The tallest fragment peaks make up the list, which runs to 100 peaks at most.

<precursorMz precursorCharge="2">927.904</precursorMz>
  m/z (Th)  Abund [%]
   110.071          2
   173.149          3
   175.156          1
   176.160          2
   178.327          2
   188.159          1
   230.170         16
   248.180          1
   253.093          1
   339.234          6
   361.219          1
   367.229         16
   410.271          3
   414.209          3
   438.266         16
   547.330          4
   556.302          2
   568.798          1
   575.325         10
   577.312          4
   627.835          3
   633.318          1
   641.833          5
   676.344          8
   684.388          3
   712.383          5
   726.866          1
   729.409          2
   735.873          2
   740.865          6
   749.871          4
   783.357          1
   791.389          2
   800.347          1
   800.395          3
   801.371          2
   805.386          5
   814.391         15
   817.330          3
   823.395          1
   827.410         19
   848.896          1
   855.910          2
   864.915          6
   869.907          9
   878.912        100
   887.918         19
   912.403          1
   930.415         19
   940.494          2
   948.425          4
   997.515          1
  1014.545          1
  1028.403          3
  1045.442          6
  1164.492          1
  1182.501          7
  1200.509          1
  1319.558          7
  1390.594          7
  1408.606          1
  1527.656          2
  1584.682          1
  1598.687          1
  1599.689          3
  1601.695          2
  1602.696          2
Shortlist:
#1 [TMT6plex]-HAHHDLGRES[Phospho]EEE, 0.99
Modifications: a TMT 6/10/11-plex tag on the N-terminus and phosphorylation on S10
Chemical formula: C70[13C]4H113N23[15N]O30P
Intensity explained: 71%
Cleavages seen: 9 of 12
Protein: Histidine rich calcium binding protein (Hrc, G5E8J6)
Protein positions: 412-424
Specificity: one end was not made by the enzyme
Residues whose order the peaks leave open: S10-E13
Annotated peaks: H immonium 110.071, whole tag 230.170, HD internal 253.093, a(1) 339.234, b(1) 367.229, a(2) 410.271, b(2) 438.266, a(3) 547.330, b(8)-NH3++ 568.798, b(3) 575.325, b(8)++ 577.312, b(9)-NH3++ 633.318, b(9)++ 641.833, b(10)-H3PO4++ 676.344, a(4) 684.388, b(4) 712.383, b(11)-H3PO4++ 740.865, b(12)-H3PO4++ 805.386, y(7)-H3PO4 817.330, b(5) 827.410, prec-H3PO4++ 878.912, y(8)-H3PO4 930.415, b(6) 940.494, b(7) 997.515, y(9)-H3PO4 1045.442, y(10)-H3PO4 1182.501, y(11)-H3PO4 1319.558, y(12)-H3PO4 1390.594

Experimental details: The sample is from Mus musculus. Sample conditions: strain: C57BL/6J; material: quadriceps muscle; extract: TiO2 phosphopeptide enrichment (acetyl-lysine flow-through); sex: male; mixed groups: young, aged, aged + Corylin, pooled reference. Cleaved with trypsin. Data were collected on Orbitrap Fusion Lumos.